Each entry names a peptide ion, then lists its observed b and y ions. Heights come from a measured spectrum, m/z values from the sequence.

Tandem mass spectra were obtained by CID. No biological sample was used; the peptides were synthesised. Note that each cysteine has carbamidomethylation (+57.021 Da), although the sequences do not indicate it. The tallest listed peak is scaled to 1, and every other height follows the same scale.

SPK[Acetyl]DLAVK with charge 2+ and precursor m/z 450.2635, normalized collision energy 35
812.488|0.020 y7
753.414|0.180 b7
715.435|0.330 y6
654.346|0.110 b6
583.309|0.040 b5
545.329|0.310 y5
470.225|0.180 b4
430.302|0.210 y4
406.747|1.000 y7++
358.221|0.210 y6++
355.198|0.120 b3
327.676|0.010 b6++
317.218|0.070 y3
246.181|0.060 y2
185.092|0.070 b2
147.113|0.100 y1

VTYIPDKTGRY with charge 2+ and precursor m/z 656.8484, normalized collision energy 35
1112.573|0.050 y9
949.510|0.060 y8
836.426|1.000 y7
739.373|0.020 y6
624.346|0.120 y5
607.314|0.090 y10++
566.311|0.060 b10++
556.790|0.140 y9++
496.251|0.030 y4
477.271|0.050 b4
475.259|0.050 y8++
418.717|0.120 y7++
395.204|0.010 y3
364.187|0.070 b3

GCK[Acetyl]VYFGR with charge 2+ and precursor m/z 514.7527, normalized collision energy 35
854.387|0.030 b7
811.446|0.560 y6
797.365|0.200 b6
650.297|0.220 b5
641.341|0.800 y5
542.272|1.000 y4
487.233|0.490 b4
486.242|0.080 y7++
406.227|0.220 y6++
388.165|0.570 b3
379.209|0.390 y3
232.140|0.200 y2
218.059|0.120 b2
175.119|0.020 y1

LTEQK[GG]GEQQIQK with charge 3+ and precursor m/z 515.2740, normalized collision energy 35
900.442|0.060 b7
830.437|0.060 y7
773.415|0.140 y6
771.400|0.170 b6
715.865|0.280 y11++
699.355|0.430 b11++
665.341|0.760 y10++
644.373|1.000 y5
635.325|0.230 b10++
600.820|0.150 y9++
578.783|0.090 b9++
536.791|0.140 y8++
516.314|0.030 y4
514.754|0.010 b8++
472.240|0.190 b4
450.725|0.700 b7++
415.722|0.040 y7++
388.255|0.070 y3
387.211|0.060 y6++
386.203|0.100 b6++
357.693|0.030 b5++
344.182|0.080 b3
275.171|0.070 y2
258.661|0.020 y4++
215.139|0.110 b2
194.631|0.030 y3++
147.113|0.010 y1